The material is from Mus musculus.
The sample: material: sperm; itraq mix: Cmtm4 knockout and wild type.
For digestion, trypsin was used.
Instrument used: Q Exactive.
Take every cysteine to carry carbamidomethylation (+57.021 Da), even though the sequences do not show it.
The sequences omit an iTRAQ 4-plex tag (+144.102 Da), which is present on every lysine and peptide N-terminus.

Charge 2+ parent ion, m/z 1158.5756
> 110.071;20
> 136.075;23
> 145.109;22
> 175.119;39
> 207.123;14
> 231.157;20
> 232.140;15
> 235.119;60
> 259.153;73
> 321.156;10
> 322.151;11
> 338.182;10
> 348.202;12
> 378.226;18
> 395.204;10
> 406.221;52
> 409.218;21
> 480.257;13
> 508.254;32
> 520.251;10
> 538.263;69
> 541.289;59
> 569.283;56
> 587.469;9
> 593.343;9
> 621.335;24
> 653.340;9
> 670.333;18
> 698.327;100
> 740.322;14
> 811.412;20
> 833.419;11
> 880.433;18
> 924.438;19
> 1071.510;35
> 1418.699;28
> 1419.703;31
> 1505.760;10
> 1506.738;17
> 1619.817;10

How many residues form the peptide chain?
Length: 18 residues.

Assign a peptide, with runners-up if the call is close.
NFYELSPHIFALSDEAYR, near certain

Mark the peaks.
{"110.071": "immonium H", "136.075": "immonium Y", "145.109": "intact tag", "175.119": "y1", "207.123": "int(PH-CO)", "231.157": "a1", "235.119": "int(PH)", "259.153": "b1", "321.156": "y2-NH3", "322.151": "int(SPH)", "338.182": "y2", "348.202": "int(PHI)", "378.226": "a2", "406.221": "b2", "409.218": "y3", "520.251": "y4-H2O", "538.263": "y4", "541.289": "a3", "569.283": "b3", "670.333": "a4", "698.327": "b4", "740.322": "y6", "811.412": "b5", "880.433": "b6-H2O", "924.438": "y8", "1071.510": "y9", "1418.699": "y12", "1419.703": "y12+i"}